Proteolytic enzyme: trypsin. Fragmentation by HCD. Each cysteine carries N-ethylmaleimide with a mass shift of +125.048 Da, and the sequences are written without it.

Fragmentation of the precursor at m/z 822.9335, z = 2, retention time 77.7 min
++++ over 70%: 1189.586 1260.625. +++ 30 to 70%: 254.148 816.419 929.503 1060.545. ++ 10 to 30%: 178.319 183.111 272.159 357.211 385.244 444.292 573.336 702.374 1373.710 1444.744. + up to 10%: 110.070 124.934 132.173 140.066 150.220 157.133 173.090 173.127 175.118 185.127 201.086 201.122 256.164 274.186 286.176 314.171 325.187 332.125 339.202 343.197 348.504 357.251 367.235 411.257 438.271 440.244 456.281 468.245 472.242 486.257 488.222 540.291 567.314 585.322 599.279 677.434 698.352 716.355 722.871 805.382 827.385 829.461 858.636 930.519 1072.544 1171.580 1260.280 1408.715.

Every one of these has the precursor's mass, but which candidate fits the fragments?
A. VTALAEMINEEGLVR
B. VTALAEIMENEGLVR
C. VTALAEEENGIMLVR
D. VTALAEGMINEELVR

VTALAEMINEEGLVR, option A. How many b and y ions does each candidate match? 20 for A, 18 for B, 13 for C and 13 for D.

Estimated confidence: almost certain
Fragment matches:
- 157.13: internal-AL-CO
- 173.09: internal-TA
- 173.13: a2
- 175.12: y1
- 183.11: b2-H2O
- 185.13: internal-AL
- 201.09: internal-AE
- 201.12: b2
- 254.15: b3-H2O
- 256.16: internal-ALA
- 272.16: b3
- 274.19: y2
- 286.18: internal-TAL
- 314.17: internal-LAE
- 332.13: internal-AEM
- 357.21: internal-TALA
- 357.25: a4
- 367.24: b4-H2O
- 385.24: b4
- 438.27: b5-H2O
- 444.29: y4
- 456.28: b5
- 567.31: b6-H2O
- 573.34: y5
- 585.32: b6
- 698.35: b7-H2O
- 702.37: y6
- 716.36: b7
- 722.87: y13²⁺
- 816.42: y7
- 929.50: y8
- 1060.55: y9
- 1072.54: b10
- 1171.58: y10-H2O
- 1189.59: y10
- 1260.63: y11
- 1373.71: y12
- 1444.74: y13